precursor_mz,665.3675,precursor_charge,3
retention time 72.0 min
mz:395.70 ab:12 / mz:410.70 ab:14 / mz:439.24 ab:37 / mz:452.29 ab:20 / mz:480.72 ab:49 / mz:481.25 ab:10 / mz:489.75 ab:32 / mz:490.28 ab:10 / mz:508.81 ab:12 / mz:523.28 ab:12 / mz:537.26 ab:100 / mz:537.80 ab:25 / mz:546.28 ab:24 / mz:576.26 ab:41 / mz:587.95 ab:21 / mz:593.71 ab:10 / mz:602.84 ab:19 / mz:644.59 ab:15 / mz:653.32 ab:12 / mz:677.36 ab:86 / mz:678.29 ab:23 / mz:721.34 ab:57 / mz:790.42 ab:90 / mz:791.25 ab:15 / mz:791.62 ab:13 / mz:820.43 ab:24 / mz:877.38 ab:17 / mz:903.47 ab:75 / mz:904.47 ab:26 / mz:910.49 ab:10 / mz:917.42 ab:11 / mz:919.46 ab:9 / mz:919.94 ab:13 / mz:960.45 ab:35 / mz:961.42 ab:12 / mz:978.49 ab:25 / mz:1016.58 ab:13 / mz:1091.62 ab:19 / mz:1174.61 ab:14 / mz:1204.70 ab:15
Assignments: 439.24 is y3 +YTR, 576.26 is y4 +H, 677.36 is y5 +T, 790.42 is y6 +I, 395.70 is y6^2+, 903.47 is y7 +L, 452.29 is y7^2+, 1016.58 is y8 +L, 508.81 is y8^2+, 1174.61 is y10 +GT, 587.95 is y10^2+, 721.34 is b4, 820.43 is b5 +V, 877.38 is b6 +G, 978.49 is b7 +T, 489.75 is b7^2+, 1091.62 is b8 +L, 546.28 is b8^2+, 1204.70 is b9 +L, 602.84 is b9^2+, 910.49 is b14^2+, 960.45 is b7-H2O, 480.72 is b7-H2O^2+, 537.26 is b8-H2O^2+, 678.29 is y5 isotope, 791.25 is y6 isotope, 904.47 is y7 isotope, 961.42 is b7-H2O isotope
Peptide: [TMTpro]-ETGEVGTLLITHYTR
Chance of being right: 99%
PTMs: a TMTpro tag on the N-terminus
Calculated monoisotopic mass: 1993.0805 Da
Precursor mass error: +0.1 ppm
Explained intensity: 86%
Bond coverage: 10 of 14
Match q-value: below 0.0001

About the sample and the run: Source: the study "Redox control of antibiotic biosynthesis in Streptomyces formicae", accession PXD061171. The sample was sourced from Streptomyces formicae. Sample details: material: whole-cell biomass; medium: SFM agar; time: 5 days growth. Digested with trypsin. Instrument: Orbitrap Eclipse, CID. The fragment scans are low resolution (about ±0.5 m/z).